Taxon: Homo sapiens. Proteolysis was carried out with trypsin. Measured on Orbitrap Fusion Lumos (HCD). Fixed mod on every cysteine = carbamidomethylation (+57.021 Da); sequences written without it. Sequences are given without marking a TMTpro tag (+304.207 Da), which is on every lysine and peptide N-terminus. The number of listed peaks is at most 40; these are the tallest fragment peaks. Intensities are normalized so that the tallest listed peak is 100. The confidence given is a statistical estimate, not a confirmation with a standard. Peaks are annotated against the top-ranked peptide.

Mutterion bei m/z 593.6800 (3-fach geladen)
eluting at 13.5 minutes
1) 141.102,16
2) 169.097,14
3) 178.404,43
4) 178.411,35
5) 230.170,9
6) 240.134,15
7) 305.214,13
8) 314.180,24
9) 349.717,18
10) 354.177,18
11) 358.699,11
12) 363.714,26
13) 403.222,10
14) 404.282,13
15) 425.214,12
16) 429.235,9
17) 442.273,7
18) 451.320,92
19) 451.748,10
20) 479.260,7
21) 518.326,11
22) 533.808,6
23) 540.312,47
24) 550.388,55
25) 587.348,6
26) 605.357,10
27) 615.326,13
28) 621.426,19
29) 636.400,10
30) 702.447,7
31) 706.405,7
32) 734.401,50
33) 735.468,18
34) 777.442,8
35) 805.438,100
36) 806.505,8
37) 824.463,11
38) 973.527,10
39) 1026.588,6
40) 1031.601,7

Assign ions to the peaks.
m/z 141.102: internal AP-CO
m/z 169.097: internal AP
m/z 240.134: internal APA
m/z 305.214: whole tag
m/z 354.177: internal PAAN
m/z 404.282: b(1)
m/z 425.214: internal PAANA
m/z 451.320: y(1)
m/z 518.326: b(2)
m/z 550.388: y(2)
m/z 587.348: b(3)-H2O
m/z 605.357: b(3)
m/z 621.426: y(3)
m/z 706.405: a(4)
m/z 734.401: b(4)
m/z 735.468: y(4)
m/z 777.442: a(5)
m/z 805.438: b(5)
m/z 806.505: y(5)
m/z 973.527: b(7)

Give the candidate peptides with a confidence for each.
1. VNSEAPAANAVK	99%

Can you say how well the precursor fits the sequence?
The deviation from the calculated m/z of 593.6801 is -0.1 ppm.

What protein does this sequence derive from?
PDZ domain-containing protein 2 (PDZD2, O15018), residues 1896 to 1907.

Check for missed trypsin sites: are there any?
Missed cleavages: none.